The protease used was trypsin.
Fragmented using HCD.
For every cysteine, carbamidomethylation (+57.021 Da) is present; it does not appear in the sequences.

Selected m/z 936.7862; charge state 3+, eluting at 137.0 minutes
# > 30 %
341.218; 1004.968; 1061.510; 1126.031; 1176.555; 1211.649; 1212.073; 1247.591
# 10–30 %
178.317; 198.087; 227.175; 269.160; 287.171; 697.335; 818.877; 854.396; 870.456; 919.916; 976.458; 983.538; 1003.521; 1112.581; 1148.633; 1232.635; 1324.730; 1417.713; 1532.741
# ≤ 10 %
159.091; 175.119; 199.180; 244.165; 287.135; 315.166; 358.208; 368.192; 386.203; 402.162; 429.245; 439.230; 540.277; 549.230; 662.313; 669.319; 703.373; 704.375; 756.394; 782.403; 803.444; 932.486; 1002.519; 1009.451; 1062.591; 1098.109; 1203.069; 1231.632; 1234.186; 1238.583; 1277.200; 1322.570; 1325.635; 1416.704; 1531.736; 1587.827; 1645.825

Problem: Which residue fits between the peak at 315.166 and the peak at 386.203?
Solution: It works out to 71.037, which fits alanine (A) (residue mass 71.037).

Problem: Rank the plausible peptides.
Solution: GTGVAATELGLMAGADRVEGCLFGNGER
Match confidence: high, 99%

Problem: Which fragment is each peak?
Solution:
175.12 y1
198.09 b3-H2O
287.14 y2-NH3
287.17 a4
315.17 b4
358.21 a5
368.19 b5-H2O
386.20 b5
439.23 b6-H2O
540.28 b7-H2O
669.32 b8-H2O
697.34 y12^2
782.40 b9-H2O
818.88 y15^2
854.40 y16^2
919.92 y17^2
976.46 y18^2
1004.97 y19^2
1009.45 y9
1061.51 y20^2
1126.03 y21^2
1176.56 y22^2
1203.07 y23-H2O^2
1212.07 y23^2
1238.58 y24-H2O^2
1247.59 y24^2
1325.64 y26^2

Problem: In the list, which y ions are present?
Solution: y1, y9, y12, y15, y16, y17, y18, y19, y20, y21, y22, y23, y24 and y26.